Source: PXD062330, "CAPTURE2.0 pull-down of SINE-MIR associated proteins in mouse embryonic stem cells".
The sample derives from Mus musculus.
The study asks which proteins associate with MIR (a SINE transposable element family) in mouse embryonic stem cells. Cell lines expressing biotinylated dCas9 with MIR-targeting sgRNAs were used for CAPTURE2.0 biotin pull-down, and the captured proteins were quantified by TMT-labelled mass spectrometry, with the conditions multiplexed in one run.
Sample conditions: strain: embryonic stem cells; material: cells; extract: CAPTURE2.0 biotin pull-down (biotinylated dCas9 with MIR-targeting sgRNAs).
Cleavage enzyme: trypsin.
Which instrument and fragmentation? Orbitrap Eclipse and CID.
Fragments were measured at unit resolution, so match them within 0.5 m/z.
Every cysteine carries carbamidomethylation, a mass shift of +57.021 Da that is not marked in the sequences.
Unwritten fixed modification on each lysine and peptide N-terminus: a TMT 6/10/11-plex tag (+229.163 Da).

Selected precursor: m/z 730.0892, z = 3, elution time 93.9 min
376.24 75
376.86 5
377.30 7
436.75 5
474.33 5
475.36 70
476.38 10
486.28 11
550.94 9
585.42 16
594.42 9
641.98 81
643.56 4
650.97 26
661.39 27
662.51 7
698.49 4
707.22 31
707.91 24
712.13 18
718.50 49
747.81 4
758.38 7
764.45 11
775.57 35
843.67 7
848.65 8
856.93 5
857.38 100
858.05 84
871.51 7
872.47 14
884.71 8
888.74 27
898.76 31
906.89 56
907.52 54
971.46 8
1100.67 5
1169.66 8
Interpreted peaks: 376.24 y(1), 475.36 y(2), 661.39 y(3), 775.57 y(4), 888.74 y(5), 872.47 b(7), 436.75 b(7)^2+, 971.46 b(8), 486.28 b(8)^2+, 1100.67 b(9), 550.94 b(9)^2+, 594.42 b(10)^2+, 650.97 b(11)^2+, 707.22 b(12)^2+, 764.45 b(13)^2+, 857.38 b(14)^2+, 906.89 b(15)^2+, 758.38 y(4)-NH3, 871.51 y(5)-NH3, 843.67 y(13)-H2O^2+, 1169.66 b(10)-H2O, 585.42 b(10)-H2O^2+, 641.98 b(11)-H2O^2+, 698.49 b(12)-H2O^2+, 848.65 b(14)-H2O^2+, 476.38 y(2) M+1, 662.51 y(3) M+1
Rank 1: AAIGCGIVESILNWVK
How sure: 0.99
Bonds covered: 9 of 15 | Source protein: DNA topoisomerase 2-alpha (Top2a, Q01320) | Protein's organism: Mus musculus